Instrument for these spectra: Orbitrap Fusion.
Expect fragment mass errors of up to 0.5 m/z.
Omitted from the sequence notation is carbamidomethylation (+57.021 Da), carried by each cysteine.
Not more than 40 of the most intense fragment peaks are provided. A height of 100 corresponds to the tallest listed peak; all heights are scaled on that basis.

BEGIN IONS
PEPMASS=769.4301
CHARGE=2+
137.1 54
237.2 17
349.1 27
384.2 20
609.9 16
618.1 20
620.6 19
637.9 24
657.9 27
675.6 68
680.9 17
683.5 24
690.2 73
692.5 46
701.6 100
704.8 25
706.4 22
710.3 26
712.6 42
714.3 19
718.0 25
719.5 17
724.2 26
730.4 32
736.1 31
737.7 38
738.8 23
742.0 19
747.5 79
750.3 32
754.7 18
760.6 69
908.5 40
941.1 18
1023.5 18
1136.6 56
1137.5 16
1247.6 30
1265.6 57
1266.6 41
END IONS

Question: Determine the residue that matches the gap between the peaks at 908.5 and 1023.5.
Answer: Observed 115.0, residue mass 115.0, matched to aspartate (D).

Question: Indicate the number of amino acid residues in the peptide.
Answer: Peptide length = 12 residues.

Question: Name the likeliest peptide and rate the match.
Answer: K[Label:13C(6)15N(2)]K[Label:13C(6)15N(2)]ELDEEESIR[Label:13C(6)15N(4)]K[Label:13C(6)15N(2)]
Assignment confidence: 99%

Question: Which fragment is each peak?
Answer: 137.1 [y1-H2O], 384.2 [b3-H2O], 692.5 [b11++ or y11-H2O++], 701.6 [y11++], 760.6 [prec-H2O++], 908.5 [y7], 1023.5 [y8], 1136.6 [y9], 1137.5 [y9 M+1], 1265.6 [y10], 1266.6 [y10 M+1]

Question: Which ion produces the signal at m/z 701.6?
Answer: Identity of m/z 701.6: y11++ - the last 11 residues (KELDEEESIRK), charge 2+.